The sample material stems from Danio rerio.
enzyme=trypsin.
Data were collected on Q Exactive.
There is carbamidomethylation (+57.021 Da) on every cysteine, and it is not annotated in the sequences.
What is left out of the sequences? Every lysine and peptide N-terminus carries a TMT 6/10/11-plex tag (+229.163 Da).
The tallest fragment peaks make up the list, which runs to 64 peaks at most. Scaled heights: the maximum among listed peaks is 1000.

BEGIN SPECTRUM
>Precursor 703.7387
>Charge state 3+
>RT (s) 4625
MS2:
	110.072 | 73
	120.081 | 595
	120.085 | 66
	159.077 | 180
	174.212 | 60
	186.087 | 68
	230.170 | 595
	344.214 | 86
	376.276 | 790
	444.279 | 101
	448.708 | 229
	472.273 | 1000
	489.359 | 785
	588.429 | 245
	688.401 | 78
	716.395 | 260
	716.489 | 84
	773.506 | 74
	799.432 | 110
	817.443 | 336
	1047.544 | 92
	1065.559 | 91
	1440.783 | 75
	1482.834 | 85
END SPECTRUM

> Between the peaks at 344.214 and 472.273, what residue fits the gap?
The two peaks differ by 128.059; this matches glutamine (Q), residue mass 128.059.

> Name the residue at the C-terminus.
K (lysine).

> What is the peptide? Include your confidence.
{"NQPFTFTLGTGQVIK": "99%"}

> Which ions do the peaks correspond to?
y1 = 376.28, y2 = 489.36, y3 = 588.43, y4 = 716.49, y5 = 773.51, b1 = 344.21, b2 = 472.27, b4 = 716.40, b5 = 817.44, b7 = 1065.56, b5-H2O = 799.43, b7-H2O = 1047.54, a2 = 444.28, a4 = 688.40, int(GT) = 159.08, int(GQ) = 186.09, Imm-F = 120.08, cleaved tag = 230.17

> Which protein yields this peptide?
peptidylprolyl isomerase (fkbp2, A9JSW0), residues 69 to 83.

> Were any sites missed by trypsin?
No site was missed.

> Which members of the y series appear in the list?
y1, y2, y3, y4 and y5.

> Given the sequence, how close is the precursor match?
Theoretical m/z 703.7418; mass error -4.4 ppm.